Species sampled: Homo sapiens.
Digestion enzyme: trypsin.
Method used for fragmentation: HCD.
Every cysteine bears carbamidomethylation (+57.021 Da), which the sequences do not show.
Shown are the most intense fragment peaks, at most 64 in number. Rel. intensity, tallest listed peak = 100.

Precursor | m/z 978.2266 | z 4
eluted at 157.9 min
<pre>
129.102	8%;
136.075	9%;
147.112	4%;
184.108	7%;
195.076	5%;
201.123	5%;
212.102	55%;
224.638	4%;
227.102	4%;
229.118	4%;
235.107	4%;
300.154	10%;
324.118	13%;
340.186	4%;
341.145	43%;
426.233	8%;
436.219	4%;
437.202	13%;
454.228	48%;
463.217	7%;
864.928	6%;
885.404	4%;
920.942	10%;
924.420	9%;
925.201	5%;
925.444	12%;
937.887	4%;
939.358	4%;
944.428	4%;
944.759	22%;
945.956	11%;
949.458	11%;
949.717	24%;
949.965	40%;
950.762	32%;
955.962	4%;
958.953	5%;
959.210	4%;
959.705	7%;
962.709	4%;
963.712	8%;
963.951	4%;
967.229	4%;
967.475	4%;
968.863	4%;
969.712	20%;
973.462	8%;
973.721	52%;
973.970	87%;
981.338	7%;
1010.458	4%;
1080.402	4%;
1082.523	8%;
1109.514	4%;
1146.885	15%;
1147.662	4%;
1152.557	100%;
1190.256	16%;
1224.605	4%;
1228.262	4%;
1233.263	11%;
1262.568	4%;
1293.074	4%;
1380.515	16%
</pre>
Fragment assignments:
ion	m/z
y1-H2O+	129.102
y1+	147.112
a2+	184.108
b2-NH3+	195.076
int. SL	201.123
b2+	212.102
int. PE	227.102
int. ID	229.118
b3-NH3+	324.118
int. PEL	340.186
b3+	341.145
a4+	426.233
b4-H2O+	436.219
b4-NH3+	437.202
b4+	454.228
y32++++	925.201
y32++++ isotope	925.444
y33++++	949.458
y33++++ isotope	949.717
y33++++ 2nd isotope	949.965
p-NH3++++	973.721
p-NH3++++ isotope	973.970
y17++	1010.458
y30+++	1152.557
y31+++	1190.256
y32+++	1233.263
y10+	1262.568
Sequences that fit:
1) NPELPNAAQAQKEEQLKIDEAESLNDEELEEKEK as its M+1 isotope [tentative]
Neutral mass: 3908.877 Da (M+1 peak)